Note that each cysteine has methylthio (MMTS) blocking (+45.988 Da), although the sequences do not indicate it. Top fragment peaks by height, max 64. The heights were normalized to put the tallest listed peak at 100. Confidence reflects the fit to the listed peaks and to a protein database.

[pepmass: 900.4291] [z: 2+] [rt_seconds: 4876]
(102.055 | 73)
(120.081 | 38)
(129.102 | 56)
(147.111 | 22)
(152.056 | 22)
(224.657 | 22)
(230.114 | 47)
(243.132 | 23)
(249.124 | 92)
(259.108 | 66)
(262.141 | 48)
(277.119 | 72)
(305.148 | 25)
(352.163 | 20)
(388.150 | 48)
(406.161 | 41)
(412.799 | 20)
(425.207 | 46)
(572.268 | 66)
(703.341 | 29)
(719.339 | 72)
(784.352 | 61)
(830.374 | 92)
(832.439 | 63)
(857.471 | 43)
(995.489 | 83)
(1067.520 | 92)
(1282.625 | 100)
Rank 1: EFELSQAYLFFYDK
Estimated probability: 0.99
Chemical formula: C88H118N16O25
Calculated monoisotopic mass: 1798.8454 Da
Precursor mass error: -1.0 ppm
Matched intensity: 61%
Bonds covered: 9 of 13
Protein match: Cysteine proteinase 1, mitochondrial (LAP3, Q01532)
Residues: 123-136
Protein's organism: Saccharomyces cerevisiae
Neutral mass: 1798.844 Da
Assignments:
147.111  y1
262.141  y2
425.207  y3
572.268  y4
719.339  y5
832.439  y6
995.489  y7
277.119  b2
406.161  b3
129.102  y1-H2O
259.108  b2-H2O
388.150  b3-H2O
102.055  a1
249.124  a2
243.132  EL internal
120.081  F immonium

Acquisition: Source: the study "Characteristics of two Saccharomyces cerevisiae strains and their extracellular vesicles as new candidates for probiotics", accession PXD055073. The material is from Saccharomyces cerevisiae. Experimental condition: material: extracellular vesicles. The digestion used trypsin. Recorded on Q Exactive.